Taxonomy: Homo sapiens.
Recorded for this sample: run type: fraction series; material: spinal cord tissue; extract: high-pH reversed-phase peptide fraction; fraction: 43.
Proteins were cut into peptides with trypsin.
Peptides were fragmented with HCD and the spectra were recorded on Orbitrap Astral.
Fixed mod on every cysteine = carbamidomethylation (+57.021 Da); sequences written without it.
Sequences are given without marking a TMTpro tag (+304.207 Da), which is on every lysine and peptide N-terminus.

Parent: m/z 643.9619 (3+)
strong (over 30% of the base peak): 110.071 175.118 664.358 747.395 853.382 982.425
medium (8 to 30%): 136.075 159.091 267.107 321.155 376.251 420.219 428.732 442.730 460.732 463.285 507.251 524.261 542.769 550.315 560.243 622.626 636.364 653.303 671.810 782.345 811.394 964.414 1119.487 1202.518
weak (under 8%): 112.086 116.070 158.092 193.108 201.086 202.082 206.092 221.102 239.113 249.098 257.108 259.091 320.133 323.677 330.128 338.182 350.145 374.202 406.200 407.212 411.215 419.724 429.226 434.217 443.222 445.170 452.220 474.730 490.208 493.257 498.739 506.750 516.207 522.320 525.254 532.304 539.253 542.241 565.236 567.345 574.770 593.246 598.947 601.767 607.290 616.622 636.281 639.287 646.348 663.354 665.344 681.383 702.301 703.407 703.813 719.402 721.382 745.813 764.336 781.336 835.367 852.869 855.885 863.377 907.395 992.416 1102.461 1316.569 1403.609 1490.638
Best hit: ASSNM(+15.99)HEAEEWYR
Estimated probability: 0.99
Runners-up: none close
Chemical formula: C76[13C]7H121N21[15N]2O28S
Calculated mass: 1928.8648 Da
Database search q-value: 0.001
From protein: Glial fibrillary acidic protein (GFAP, P14136)
Species: Homo sapiens
Measured neutral mass: 1928.864 Da
Specificity: one end was not made by the enzyme
Residues whose order the peaks leave open: none
What each peak is: {"immonium H": 110.071, "immonium R-NH3": 112.086, "immonium Y": 136.075, "y1-NH3": 158.092, "immonium W": 159.091, "y1": 175.118, "EA internal": 201.086, "SN internal": 202.082, "HE-CO internal": 239.113, "HE-H2O internal": 249.098, "EE internal": 259.091, "HE internal": 267.107, "y2-NH3": 321.155, "EAE internal": 330.128, "y2": 338.182, "b1": 376.251, "EEW internal": 445.170, "b2": 463.285, "b6^2+": 474.730, "AEEW internal": 516.207, "a3": 522.320, "y3": 524.261, "b3-H2O": 532.304, "b7^2+": 539.253, "b3": 550.315, "y8^2+": 560.243, "b8^2+": 574.770, "precursor-CH4SO^3+": 622.626, "y4-NH3": 636.281, "a4": 636.364, "b9^2+": 639.287, "b4-H2O": 646.348, "y4": 653.303, "b4": 664.358, "b10^2+": 703.813, "b5-CH4SO": 747.395, "y5-H2O": 764.336, "y5": 782.345, "b5": 811.394, "y6-H2O": 835.367, "y6": 853.382, "y7-H2O": 964.414, "y7": 982.425, "y8-NH3": 1102.461, "y8": 1119.487, "y9-CH4SO": 1202.518, "y10-CH4SO": 1316.569}